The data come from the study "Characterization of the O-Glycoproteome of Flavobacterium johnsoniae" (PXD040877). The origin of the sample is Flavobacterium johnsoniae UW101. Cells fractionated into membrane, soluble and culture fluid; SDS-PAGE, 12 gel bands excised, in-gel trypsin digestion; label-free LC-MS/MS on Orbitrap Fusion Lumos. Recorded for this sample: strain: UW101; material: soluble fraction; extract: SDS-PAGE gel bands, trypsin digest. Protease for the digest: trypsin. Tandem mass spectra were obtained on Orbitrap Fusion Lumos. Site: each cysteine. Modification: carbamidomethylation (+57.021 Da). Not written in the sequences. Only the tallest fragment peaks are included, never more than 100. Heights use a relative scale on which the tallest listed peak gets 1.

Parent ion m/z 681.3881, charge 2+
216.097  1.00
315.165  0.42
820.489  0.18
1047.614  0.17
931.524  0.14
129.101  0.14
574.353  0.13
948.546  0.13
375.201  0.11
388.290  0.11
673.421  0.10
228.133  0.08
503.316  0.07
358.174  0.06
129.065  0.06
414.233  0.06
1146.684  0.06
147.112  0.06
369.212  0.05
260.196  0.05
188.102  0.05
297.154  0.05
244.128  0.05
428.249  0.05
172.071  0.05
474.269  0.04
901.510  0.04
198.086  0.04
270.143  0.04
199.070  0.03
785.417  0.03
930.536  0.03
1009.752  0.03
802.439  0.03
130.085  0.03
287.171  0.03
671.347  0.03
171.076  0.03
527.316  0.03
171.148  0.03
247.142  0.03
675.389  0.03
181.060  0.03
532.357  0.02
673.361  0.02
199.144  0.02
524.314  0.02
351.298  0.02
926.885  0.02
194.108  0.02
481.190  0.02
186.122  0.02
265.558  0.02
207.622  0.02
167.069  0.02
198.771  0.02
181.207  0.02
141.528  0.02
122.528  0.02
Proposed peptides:
- TNVVQFVADKLK, probability 0.99
Modified residues: none | Monoisotopic mass: 1360.7715 Da | Precursor error: -7.2 ppm | Matched intensity: 82% | Cleavages seen: 10 of 11 | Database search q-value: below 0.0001 | Protein: P-type Zn(2+) transporter (Fjoh_3344, A5FEL0) | Precursor neutral mass: 1360.762 Da
Assigned peaks: y1+ 147.112 | y2+ 260.196 | y3+ 388.290 | y4+ 503.316 | y5+ 574.353 | y6+ 673.421 | y7+ 820.489 | y8+ 948.546 | y9+ 1047.614 | y9++ 524.314 | y10+ 1146.684 | b2+ 216.097 | b3+ 315.165 | b4+ 414.233 | y1-H2O+ 129.101 | y1-NH3+ 130.085 | y8-H2O+ 930.536 | y8-NH3+ 931.524 | b2-H2O+ 198.086 | b2-NH3+ 199.070 | b3-H2O+ 297.154 | b6-H2O+ 671.347 | a2+ 188.102 | a3+ 287.171 | internal-VV-CO 171.148 | internal-VV 199.144 | internal-VQ 228.133 | internal-DK 244.128 | internal-FV 247.142 | internal-VQF 375.201 | internal-ADKL 428.249 | internal-VVQF 474.269